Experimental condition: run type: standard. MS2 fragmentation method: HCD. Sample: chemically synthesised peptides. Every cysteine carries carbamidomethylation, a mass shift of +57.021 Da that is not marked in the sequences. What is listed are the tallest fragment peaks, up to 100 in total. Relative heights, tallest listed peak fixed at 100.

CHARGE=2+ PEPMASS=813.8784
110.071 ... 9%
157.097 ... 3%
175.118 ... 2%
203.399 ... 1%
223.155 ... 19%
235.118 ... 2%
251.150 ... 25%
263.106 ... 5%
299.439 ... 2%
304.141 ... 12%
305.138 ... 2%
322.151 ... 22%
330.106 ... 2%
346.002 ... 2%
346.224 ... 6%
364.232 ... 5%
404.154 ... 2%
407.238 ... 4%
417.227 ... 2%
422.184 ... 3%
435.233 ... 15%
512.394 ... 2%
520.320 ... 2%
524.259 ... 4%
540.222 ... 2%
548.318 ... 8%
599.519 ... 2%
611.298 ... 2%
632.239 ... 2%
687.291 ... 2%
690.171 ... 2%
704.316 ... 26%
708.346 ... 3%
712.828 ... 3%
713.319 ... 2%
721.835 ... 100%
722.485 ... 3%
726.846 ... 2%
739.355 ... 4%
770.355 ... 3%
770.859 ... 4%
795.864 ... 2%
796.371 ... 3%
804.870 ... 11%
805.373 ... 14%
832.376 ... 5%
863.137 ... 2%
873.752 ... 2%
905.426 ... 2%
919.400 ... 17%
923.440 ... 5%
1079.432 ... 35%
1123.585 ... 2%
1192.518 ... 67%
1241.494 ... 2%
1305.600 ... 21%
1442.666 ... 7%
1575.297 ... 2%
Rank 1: SPHILCSQPNACSR, confident, 99%
Modifications: only the fixed ones | Monoisotopic mass: 1625.7402 Da | Precursor error: +1.2 ppm | Matched intensity: 89% | Cleavages seen: 10 of 13 | Observed mass: 1625.742 Da | Stretches of unproven order: P9-A11, C12-S13
Fragment ions:
175.118 → y1
422.184 → y3
704.316 → y6
832.376 → y7
919.400 → y8
1079.432 → y9
540.222 → y9(2+)
1192.518 → y10
1305.600 → y11
1442.666 → y12
721.835 → y12(2+)
770.355 → y13(2+)
322.151 → b3
435.233 → b4
548.318 → b5
708.346 → b6
923.440 → b8
687.291 → y6-17
712.828 → y12-18(2+)
713.319 → y12-17(2+)
304.141 → b3-18
417.227 → b4-18
905.426 → b8-18
157.097 → a2
407.238 → a4
520.320 → a5
804.870 → precursor-18(2+)
805.373 → precursor-17(2+)
223.155 → int. HI-28
235.118 → int. PH
251.150 → int. HI
364.232 → int. HIL
110.071 → imm(H)
770.859 → y13(2+) iso1